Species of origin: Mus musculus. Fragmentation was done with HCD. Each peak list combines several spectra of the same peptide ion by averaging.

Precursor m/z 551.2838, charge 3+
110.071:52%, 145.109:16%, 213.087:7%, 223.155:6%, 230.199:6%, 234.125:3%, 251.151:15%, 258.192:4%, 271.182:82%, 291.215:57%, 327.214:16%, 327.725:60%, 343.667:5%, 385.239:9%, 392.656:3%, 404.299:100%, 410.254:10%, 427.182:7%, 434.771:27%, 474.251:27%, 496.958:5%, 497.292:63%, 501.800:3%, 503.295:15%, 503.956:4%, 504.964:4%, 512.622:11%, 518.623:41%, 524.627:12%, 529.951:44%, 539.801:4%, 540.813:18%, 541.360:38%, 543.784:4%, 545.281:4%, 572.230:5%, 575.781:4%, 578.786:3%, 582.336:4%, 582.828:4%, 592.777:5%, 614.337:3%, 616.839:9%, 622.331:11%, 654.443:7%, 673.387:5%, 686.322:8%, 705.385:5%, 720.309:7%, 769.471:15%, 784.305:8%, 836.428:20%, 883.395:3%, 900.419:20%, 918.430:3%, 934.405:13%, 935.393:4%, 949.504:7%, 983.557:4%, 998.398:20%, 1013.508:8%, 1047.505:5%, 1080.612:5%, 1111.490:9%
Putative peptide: (itraq4)-IS(ph)M(ox)PDVDLHIK(itraq4)
Probability correct: 99%
Elemental formula: C64[13C]6H119N16[15N]2O23PS; Matched intensity: 78%
Fragment matches: [(110.071, "H immonium"), (145.109, "whole tag"), (213.087, "internal PD"), (223.155, "internal LH-CO"), (230.199, "a1"), (251.151, "internal LH"), (258.192, "b1"), (271.182, "y3++"), (291.215, "y1"), (327.214, "b2-H3PO4"), (327.725, "y4++"), (385.239, "y5++"), (404.299, "y2"), (427.182, "internal PDVD"), (434.771, "y6++"), (474.251, "b3-H3PO4"), (518.623, "parent-H3PO4+++"), (529.951, "parent-CH4SO+++"), (540.813, "y8++"), (541.360, "y3"), (545.281, "parent-H2O+++"), (572.230, "b3"), (575.781, "b9-H3PO4++"), (582.336, "y9-CH4SO++"), (582.828, "y9-CH4SO++ M+1"), (614.337, "y9++"), (654.443, "y4"), (686.322, "b5-H3PO4"), (720.309, "b5-CH4SO"), (769.471, "y5"), (784.305, "b5"), (900.419, "b7-H3PO4"), (934.405, "b7-CH4SO"), (935.393, "b7-CH4SO M+1"), (983.557, "y7"), (998.398, "b7"), (1013.508, "b8-H3PO4"), (1080.612, "y8"), (1111.490, "b8")]